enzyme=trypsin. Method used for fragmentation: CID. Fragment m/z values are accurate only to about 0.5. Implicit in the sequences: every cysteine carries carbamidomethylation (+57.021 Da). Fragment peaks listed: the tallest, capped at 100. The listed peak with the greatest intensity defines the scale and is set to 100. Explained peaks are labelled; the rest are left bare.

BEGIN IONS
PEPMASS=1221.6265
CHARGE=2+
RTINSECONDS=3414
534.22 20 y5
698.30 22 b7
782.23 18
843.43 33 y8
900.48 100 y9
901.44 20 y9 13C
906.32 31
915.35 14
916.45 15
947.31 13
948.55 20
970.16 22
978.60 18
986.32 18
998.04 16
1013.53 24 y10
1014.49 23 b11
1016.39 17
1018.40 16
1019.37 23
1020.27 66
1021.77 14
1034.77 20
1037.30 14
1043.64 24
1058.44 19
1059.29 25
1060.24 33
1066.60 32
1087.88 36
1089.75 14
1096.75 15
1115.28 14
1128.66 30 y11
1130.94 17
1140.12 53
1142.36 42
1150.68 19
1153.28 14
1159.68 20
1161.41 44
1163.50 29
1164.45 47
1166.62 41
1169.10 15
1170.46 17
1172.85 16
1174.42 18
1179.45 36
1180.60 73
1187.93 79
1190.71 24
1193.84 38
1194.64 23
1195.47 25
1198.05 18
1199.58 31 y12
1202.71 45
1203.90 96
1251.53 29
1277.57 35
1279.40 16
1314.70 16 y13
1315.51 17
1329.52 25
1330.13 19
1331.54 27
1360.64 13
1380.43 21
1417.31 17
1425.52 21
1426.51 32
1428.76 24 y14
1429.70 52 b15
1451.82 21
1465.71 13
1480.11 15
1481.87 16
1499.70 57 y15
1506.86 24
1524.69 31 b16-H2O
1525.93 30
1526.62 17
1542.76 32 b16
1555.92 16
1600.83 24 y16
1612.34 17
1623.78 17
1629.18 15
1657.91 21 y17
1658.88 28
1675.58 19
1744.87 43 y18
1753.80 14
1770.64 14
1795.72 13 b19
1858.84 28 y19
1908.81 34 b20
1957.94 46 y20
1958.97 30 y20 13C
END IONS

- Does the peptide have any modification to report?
  Negative.

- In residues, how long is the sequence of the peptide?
  Length: 25 residues.

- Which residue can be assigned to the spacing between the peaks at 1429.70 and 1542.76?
  For a gap of 113.06, the match is leucine or isoleucine (L/I), with residue mass 113.08.

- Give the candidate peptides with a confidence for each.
  ASNLVVNSGTANDADLGPVISTQAK
Assignment confidence: 99%

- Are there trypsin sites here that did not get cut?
  None were missed.

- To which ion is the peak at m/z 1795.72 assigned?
  m/z 1795.72 is assigned as b19, that is, the first 19 residues (ASNLVVNSGTANDADLGPV), charge 1+.

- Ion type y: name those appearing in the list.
  y5, y8, y9, y10, y11, y12, y13, y14, y15, y16, y17, y18, y19 and y20.